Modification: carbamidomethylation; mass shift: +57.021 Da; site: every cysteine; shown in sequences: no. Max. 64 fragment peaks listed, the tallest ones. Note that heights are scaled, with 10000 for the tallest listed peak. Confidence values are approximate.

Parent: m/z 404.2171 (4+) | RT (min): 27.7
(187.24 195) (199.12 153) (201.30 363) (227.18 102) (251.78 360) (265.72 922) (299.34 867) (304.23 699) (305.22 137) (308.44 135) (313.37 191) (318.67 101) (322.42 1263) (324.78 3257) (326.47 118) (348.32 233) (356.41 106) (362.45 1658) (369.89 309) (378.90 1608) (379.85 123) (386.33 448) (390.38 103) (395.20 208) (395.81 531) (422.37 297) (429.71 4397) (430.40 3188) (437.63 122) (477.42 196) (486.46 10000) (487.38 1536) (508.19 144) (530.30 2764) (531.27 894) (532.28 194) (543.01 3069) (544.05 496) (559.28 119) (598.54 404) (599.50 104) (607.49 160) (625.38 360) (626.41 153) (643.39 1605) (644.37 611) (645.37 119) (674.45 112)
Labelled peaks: {"y8^2+": 486.46, "y7^2+": 429.71, "y8^3+": 324.78, "y9^2+": 543.01, "b4": 530.30, "y9^3+": 362.45, "b6^2+": 378.90, "b5": 643.39, "b5^2+": 322.42, "b4^2+": 265.72, "b4 M+1": 531.27, "b2": 304.23, "b5 M+1": 644.37, "y6^2+": 386.33, "b3^2+": 201.30, "b5-H2O": 625.38, "b6-H2O^2+": 369.89, "b7^2+": 422.37, "b5-H2O M+1": 626.41}
ID: RFPEIISLCDVHK
Match probability: 99%
Modifications: only the fixed ones; Elemental formula: C72H116N20O20S; Calculated mass: 1612.8395 Da; Precursor error: -0.2 ppm; Cleavages seen: 6 of 12; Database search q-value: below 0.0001

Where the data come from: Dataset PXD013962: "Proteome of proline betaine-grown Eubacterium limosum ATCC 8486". The origin of the sample is Eubacterium limosum. Conditions of this sample: strain: ATCC 8486; material: cells; medium: defined medium with 50 mM proline betaine; treatment: growth substrate proline betaine. Digestion was done with trypsin. The measurements were made on Orbitrap Fusion. Fragment masses are of low resolution, good to about 0.5 m/z.